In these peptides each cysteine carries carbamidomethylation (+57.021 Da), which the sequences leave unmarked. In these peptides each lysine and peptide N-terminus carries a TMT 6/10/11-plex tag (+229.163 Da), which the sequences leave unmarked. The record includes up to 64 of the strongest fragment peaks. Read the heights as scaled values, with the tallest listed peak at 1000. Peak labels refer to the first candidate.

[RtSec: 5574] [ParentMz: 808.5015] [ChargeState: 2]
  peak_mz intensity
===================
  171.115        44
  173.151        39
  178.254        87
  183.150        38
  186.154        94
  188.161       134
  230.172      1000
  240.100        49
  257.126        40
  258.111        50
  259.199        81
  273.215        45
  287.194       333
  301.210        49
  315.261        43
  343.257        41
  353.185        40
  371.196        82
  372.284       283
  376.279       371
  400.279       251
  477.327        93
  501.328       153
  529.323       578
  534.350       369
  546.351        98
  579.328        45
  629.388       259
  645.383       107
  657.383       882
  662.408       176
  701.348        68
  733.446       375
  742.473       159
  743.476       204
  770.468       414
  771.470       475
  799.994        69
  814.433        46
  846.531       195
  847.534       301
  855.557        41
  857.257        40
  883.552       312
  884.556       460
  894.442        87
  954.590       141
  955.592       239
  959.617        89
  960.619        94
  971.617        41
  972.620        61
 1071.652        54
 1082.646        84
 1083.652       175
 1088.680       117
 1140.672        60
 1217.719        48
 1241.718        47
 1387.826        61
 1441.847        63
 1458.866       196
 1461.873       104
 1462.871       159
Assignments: {"230.172": "intact tag", "240.100": "internal-EQ-H2O", "257.126": "internal-AQG", "258.111": "internal-EQ", "259.199": "a1", "287.194": "b1", "353.185": "internal-LEQ-H2O", "371.196": "internal-LEQ", "372.284": "a2", "376.279": "y1", "400.279": "b2", "477.327": "y2", "501.328": "a3", "529.323": "b3", "534.350": "y3", "629.388": "a4", "645.383": "y4-NH3", "657.383": "b4", "662.408": "y4", "733.446": "y5", "742.473": "a5", "770.468": "b5", "846.531": "y6", "855.557": "a6", "883.552": "b6", "954.590": "b7", "959.617": "y7", "960.619": "y7 M+1", "1082.646": "b8"}
Top hit: GLEQIIAQGTK (0.99)
Matched intensity: 64%; Bonds covered: 10 of 10; Taxon: Desulfitobacterium hafniense; Specificity: one end was not made by the enzyme; Order taken from the database: none

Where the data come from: Sampled organism(s): Desulfitobacterium hafniense DCB-2. Experimental condition: strain: DCB-2; material: cells; extract: OFF-Gel peptide fraction; fraction: 07. The sample was digested using trypsin. MS instrument: Orbitrap Fusion Lumos | fragmentation: HCD.